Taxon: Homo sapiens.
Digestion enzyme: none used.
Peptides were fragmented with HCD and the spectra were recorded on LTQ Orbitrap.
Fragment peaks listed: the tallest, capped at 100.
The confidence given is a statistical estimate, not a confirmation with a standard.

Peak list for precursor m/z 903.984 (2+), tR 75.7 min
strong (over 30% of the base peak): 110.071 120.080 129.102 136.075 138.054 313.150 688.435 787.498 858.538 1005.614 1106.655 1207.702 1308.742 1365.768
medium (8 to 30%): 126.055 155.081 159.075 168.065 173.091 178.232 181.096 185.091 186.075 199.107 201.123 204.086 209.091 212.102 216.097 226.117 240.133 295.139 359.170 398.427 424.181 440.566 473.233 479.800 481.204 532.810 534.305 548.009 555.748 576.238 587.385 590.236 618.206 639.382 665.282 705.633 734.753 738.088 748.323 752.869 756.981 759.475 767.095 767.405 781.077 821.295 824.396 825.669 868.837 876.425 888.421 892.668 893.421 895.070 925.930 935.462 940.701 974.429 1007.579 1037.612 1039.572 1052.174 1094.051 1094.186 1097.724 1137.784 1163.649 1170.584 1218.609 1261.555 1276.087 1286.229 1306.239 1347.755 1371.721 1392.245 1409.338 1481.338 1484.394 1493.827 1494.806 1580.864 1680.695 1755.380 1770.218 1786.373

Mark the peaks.
587.39 is y5 | 688.44 is y6 +T | 787.50 is y7 +V | 858.54 is y8 +A | 1005.61 is y9 +F | 1106.66 is y10 +T | 1207.70 is y11 +T | 1308.74 is y12 +T | 1365.77 is y13 +G | 1493.83 is y14 +Q | 1580.86 is y15 +S | 1347.76 is y13-H2O | 209.09 is b2-H2O | 424.18 is b4-H2O | 481.20 is b5-H2O | 199.11 is a2 | 295.14 is internal PSQ-H2O | 313.15 is internal PSQ | 120.08 is imm. F

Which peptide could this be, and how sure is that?
EPSQGTTTFAVTSILRV
ID confidence: 0.99

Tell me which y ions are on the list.
y5, y6, y7, y8, y9, y10, y11, y12, y13, y14 and y15.